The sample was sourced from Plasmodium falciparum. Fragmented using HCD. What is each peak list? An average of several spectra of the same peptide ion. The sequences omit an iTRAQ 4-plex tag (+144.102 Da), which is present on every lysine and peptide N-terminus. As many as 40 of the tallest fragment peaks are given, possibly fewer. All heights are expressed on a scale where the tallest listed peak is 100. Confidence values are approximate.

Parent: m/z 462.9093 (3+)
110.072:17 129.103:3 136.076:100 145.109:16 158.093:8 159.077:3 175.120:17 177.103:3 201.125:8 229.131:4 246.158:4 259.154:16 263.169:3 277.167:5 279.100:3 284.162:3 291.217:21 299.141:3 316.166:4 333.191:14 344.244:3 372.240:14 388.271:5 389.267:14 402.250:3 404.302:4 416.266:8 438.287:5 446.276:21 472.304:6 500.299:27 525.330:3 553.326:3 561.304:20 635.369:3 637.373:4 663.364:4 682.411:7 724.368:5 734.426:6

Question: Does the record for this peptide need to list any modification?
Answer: No, there is none to report.

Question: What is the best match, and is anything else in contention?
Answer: {"NLQYYDLSAR": 0.99}

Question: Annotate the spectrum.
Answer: y1 +R at 175.120, y2 +A at 246.158, y3 +S at 333.191, y4 +L at 446.276, y5 +D at 561.304, y6 +Y at 724.368, b1 +N at 259.154, b2 +L at 372.240, b3 +Q at 500.299, b4 +Y at 663.364, y1-NH3 at 158.093, y2-NH3 at 229.131, y3-NH3 at 316.166, a2 at 344.244, a3 at 472.304, a4 at 635.369, SA internal at 159.077, LS internal at 201.125, YD internal at 279.100, immonium Y at 136.076, tag ion at 145.109

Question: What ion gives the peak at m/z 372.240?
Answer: Assignment for m/z 372.240: b2, i.e. the first 2 residues (NL), charge 1+.

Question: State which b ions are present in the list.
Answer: b1, b2, b3 and b4.

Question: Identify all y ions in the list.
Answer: y1, y2, y3, y4, y5 and y6.